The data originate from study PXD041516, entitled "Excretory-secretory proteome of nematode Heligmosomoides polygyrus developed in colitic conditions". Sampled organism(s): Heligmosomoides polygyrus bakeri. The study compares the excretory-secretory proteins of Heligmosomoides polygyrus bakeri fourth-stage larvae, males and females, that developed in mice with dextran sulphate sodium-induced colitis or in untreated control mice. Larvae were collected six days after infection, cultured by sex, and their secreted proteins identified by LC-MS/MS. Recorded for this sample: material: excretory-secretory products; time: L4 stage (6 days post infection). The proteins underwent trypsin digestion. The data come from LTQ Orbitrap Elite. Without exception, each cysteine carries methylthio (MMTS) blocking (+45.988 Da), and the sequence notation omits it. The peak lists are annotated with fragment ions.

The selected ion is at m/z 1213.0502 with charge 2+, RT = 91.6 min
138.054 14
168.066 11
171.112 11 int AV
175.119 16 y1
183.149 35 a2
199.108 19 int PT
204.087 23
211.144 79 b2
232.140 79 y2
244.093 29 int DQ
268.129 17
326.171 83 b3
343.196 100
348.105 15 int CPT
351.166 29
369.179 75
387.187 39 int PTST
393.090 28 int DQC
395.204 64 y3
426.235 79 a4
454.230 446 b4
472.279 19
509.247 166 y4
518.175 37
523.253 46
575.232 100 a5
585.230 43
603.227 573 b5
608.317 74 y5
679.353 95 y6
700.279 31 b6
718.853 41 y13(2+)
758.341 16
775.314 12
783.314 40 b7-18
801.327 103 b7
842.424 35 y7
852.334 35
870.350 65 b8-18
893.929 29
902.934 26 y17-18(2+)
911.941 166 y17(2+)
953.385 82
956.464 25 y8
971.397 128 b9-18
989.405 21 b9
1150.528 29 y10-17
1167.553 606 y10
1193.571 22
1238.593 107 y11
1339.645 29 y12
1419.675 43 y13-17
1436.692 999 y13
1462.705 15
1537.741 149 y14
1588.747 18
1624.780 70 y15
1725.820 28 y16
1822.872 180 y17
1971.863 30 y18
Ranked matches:
  (+26)-LADQCPTSTPTAPNNYAVNYGR	probable, 90%
Modified residues: an acetaldehyde adduct on the N-terminus
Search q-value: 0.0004
Protein match: Venom allergen/ancylostoma secreted protein-like 9 (G4XWX8)
Residues: 90-111
Residues whose order the peaks leave open: L1-A2, P13-N14